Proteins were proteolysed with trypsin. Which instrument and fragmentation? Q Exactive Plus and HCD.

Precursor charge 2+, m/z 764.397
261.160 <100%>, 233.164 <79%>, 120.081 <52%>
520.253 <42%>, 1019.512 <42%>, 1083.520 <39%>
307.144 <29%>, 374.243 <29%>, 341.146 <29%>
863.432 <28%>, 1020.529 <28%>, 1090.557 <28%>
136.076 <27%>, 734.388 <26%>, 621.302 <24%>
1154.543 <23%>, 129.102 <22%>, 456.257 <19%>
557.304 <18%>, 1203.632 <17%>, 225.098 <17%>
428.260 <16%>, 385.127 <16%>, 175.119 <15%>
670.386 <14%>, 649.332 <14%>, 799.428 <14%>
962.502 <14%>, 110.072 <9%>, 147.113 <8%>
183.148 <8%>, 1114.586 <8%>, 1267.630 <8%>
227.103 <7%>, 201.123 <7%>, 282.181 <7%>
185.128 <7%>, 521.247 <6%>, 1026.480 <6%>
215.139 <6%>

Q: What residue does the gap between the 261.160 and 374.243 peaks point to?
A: Peak-to-peak difference 113.083; matches leucine or isoleucine (L/I), residue mass 113.084.

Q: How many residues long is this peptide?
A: 13 amino acid residues.

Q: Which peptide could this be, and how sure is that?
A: LFLAGYELTPTM(ox)R
Probability correct: 99%

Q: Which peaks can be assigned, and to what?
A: 261.160 b2, 233.164 a2, 120.081 immonium F, 520.253 y4, 1019.512 y9-CH4SO, 1083.520 y9, 374.243 b3, 863.432 y7, 1090.557 y10-CH4SO, 136.076 immonium Y, 734.388 y6, 621.302 y5, 1154.543 y10, 456.257 y4-CH4SO, 557.304 y5-CH4SO, 1203.632 y11-CH4SO, 175.119 y1, 670.386 y6-CH4SO, 799.428 y7-CH4SO, 1267.630 y11, 185.128 int. LA, 1026.480 y8, 215.139 int. LT

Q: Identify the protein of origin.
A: Vacuolar protein sorting-associated protein 26B (Vps26b, Q8C0E2), residues 248 to 260.

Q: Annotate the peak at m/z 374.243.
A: What appears at m/z 374.243 is b3, namely the first 3 residues (LFL), charge 1+.